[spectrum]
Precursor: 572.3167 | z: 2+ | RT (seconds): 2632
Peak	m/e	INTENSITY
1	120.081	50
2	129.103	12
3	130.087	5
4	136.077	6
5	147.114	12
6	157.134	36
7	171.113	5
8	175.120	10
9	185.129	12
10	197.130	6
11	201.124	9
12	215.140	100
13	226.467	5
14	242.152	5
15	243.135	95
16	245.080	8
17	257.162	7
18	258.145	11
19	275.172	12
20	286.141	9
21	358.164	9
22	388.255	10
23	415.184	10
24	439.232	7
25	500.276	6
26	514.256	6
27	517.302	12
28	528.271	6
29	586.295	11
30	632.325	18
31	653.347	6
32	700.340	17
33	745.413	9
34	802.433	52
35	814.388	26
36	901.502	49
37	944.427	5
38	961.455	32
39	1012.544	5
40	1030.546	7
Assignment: LEVGLDELQK
Probability: 0.99
Could also be: n/a
Modified residues: none
Formula: C50H86N12O18
Theoretical neutral mass: 1142.6183 Da
Error: +0.5 ppm
Intensity explained: 65%
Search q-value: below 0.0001
Residues whose order the peaks leave open: none
Identified fragments:
y1+	147.11
y2+	275.17
y3+	388.26
y4+	517.30
y5+	632.33
y6+	745.41
y7+	802.43
y8+	901.50
y9+	1030.55
b2+	243.14
y1-H2O+	129.10
y1-NH3+	130.09
y2-H2O+	257.16
y2-NH3+	258.15
y4-NH3+	500.28
y9-H2O+	1012.54
a2+	215.14
internal GL	171.11
internal LQ	242.15
internal DE	245.08
internal EVG	286.14
internal LDE	358.16
internal GLDE	415.18

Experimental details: Proteins were proteolysed with trypsin. The data were collected using HCD fragmentation.